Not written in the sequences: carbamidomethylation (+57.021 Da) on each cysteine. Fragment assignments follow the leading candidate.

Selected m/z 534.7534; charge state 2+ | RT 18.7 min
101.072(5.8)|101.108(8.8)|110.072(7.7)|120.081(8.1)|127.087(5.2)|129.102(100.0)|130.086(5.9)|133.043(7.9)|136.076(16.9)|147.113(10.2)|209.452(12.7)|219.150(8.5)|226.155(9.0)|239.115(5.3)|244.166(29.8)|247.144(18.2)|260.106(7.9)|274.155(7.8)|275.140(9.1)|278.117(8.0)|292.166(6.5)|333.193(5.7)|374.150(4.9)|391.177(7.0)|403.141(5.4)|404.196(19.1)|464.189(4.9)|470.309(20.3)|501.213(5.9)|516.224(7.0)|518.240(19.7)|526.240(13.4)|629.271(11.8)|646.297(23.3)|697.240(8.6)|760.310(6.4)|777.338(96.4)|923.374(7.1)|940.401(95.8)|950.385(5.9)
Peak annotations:
147.113  y1 +K
244.166  y2 +P
404.196  y3 +C
518.240  y4 +N
646.297  y5 +Q
777.338  y6 +M
940.401  y7 +Y
292.166  b2 +KY
129.102  y1-H2O
130.086  y1-NH3
226.155  y2-H2O
501.213  y4-NH3
629.271  y5-NH3
760.310  y6-NH3
923.374  y7-NH3
274.155  b2-H2O
275.140  b2-NH3
101.108  a1
526.240  prec-NH3^2
260.106  int. MQ
374.150  int. MQN
403.141  int. QNC
101.072  Q immonium
133.043  C(cam) immonium
136.076  Y immonium
Rank 1: KYMQNCPK
Confidence: very strong
Other contenders: n/a
Molecular formula: C45H73N13O13S2
Precursor error: +2.8 ppm
Share of listed intensity explained: 80%
Backbone bonds with an ion: 7 of 7
From protein: Mucin-5B (MUC5B, Q9HC84)
Protein's organism: Homo sapiens
Neutral mass: 1067.492 Da

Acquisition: Origin (species): Homo sapiens. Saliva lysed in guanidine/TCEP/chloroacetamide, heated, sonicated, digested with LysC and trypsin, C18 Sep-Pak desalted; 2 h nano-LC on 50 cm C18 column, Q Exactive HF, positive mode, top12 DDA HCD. Conditions of this sample: material: stimulated saliva; extract: LysC and trypsin digest; method: nano-LC C18 reversed phase, Q Exactive HF, top12 DDA HCD. How were the ions fragmented? By HCD.